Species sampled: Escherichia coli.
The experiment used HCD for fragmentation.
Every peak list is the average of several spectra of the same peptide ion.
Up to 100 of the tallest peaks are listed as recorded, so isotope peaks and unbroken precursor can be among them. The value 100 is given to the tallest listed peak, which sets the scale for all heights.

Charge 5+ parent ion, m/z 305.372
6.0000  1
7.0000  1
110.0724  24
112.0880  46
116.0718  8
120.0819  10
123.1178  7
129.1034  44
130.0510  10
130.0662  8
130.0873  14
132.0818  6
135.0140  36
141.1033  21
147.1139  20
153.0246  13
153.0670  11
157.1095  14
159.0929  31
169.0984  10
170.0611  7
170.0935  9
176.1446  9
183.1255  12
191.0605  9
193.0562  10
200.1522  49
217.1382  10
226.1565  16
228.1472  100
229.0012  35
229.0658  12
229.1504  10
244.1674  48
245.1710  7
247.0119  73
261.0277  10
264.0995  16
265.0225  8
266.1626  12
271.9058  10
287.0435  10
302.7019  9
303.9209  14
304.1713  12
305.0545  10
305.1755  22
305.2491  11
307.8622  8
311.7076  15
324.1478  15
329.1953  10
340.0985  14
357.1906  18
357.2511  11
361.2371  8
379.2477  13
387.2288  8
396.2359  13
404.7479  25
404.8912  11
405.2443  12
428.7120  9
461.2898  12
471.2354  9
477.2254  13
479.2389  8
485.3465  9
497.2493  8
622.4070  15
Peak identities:
* 110.0724 = imm. H
* 112.0880 = imm. R-NH3
* 129.1034 = y1-H2O
* 130.0873 = y1-NH3
* 147.1139 = y1
* 159.0929 = imm. W
* 170.0935 = b3-H2O 2+
* 200.1522 = a2
* 226.1565 = y2-H2O
* 228.1472 = b2
* 229.1504 = b2 iso1
* 244.1674 = y2
* 245.1710 = y2 iso1
* 266.1626 = int HK
* 307.8622 = y7 3+
* 311.7076 = y5 2+
* 324.1478 = int WH
* 329.1953 = a3
* 357.1906 = b3
* 357.2511 = y3
* 379.2477 = int HKL
* 396.2359 = y6-NH3 2+
* 404.7479 = y6 2+
* 405.2443 = y6 2+ iso1
* 461.2898 = y7 2+
* 471.2354 = b4
* 485.3465 = y4
* 622.4070 = y5
Peptide candidates: {"RAENMLWHKLPK": "99%"}
Theoretical neutral mass: 1521.8238 Da; Intensity explained: 53%; Bonds covered: 10 of 11; Source protein: Bifunctional aldehyde-alcohol dehydrogenase AdhE (adhE, P0A9Q7); Position in protein: 447-458; Order not shown by the fragments: R1-A2